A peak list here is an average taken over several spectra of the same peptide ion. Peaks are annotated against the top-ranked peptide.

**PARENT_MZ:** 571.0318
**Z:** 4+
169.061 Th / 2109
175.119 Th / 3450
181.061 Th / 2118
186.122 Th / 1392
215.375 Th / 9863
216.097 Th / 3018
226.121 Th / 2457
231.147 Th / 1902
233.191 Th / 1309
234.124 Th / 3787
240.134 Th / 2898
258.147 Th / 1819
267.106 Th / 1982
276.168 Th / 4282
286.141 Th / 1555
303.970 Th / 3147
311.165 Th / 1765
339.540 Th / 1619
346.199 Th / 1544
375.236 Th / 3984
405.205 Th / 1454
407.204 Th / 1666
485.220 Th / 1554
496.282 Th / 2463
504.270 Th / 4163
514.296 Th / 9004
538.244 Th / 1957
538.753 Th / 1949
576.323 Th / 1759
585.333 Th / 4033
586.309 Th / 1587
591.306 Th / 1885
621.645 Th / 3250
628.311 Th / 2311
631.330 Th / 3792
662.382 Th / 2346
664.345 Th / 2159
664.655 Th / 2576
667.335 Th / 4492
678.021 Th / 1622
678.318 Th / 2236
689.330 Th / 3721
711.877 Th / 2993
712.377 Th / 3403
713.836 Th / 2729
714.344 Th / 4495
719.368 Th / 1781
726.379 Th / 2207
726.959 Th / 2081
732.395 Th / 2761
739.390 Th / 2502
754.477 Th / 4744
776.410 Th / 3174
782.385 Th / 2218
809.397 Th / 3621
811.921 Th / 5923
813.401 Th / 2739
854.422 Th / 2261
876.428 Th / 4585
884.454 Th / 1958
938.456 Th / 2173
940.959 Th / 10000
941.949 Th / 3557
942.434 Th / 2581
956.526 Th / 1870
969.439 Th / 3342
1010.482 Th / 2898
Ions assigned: 175.119 y1 +R, 276.168 y2 +T, 375.236 y3 +V, 504.270 y4 +E, 667.335 y5 +Y, 782.385 y6 +D, 591.306 y10++, 711.877 y12++ +KL, 776.410 y13++ +E, 811.921 y14++ +A, 876.428 y15++ +E, 940.959 y16++ +E, 689.330 y18+++ +GQ, 216.097 b2 +SQ, 664.345 b12++, 258.147 y2-H2O, 969.439 b9-H2O, 485.220 b9-H2O++, 712.377 y12++ M+1
Interpretation: SQGQEEAEKLRATADYEVTR
P(correct): 99%
Modified residues: none
Chemical formula: C94H153N29O37
Matched intensity: 35%
From protein: Modulator of FtsH protease HflC (hflC, P0ABC3)
Location: 240-259

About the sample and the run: The sample was sourced from Escherichia coli. Which fragmentation method? HCD.